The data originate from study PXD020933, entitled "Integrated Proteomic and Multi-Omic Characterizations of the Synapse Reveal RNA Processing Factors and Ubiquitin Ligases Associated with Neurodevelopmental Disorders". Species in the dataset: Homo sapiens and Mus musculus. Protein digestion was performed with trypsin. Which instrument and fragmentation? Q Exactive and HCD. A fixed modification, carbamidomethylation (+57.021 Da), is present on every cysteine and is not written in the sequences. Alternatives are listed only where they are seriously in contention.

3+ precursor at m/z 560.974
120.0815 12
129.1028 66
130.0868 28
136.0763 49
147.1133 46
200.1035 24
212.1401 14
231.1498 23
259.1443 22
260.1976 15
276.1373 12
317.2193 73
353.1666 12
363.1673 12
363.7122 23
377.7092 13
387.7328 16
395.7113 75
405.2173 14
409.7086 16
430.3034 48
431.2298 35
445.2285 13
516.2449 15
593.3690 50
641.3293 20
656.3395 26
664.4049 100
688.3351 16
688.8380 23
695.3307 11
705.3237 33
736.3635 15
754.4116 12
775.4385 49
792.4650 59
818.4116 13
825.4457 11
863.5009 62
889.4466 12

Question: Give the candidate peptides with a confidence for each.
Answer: M[Oxidation]KDKGEIAQAYIGLK, near certain, 99%

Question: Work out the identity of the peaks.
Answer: 129.1028 is y1-H2O; 130.0868 is y1-NH3; 136.0763 is Imm-Y; 147.1133 is y1; 200.1035 is internal-AQ; 212.1401 is b2-CH4SO; 260.1976 is y2; 276.1373 is b2; 317.2193 is y3; 353.1666 is b6²⁺; 363.1673 is a3; 405.2173 is internal-AYIG; 409.7086 is b7²⁺; 430.3034 is y4; 445.2285 is b8²⁺; 593.3690 is y5; 641.3293 is b6-CH4SO; 664.4049 is y6; 705.3237 is b6; 754.4116 is b7-CH4SO; 775.4385 is y7-NH3; 792.4650 is y7; 818.4116 is b7; 825.4457 is b8-CH4SO; 863.5009 is y8; 889.4466 is b8

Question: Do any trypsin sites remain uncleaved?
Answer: Number missed: 2, directly after K2 and K4.

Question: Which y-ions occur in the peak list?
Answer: y1, y2, y3, y4, y5, y6, y7 and y8.

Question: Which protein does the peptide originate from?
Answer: Unconventional myosin-Va (MYO5A, Q9Y4I1, Homo sapiens), residues 1302 to 1316 (shared; other genes: 1).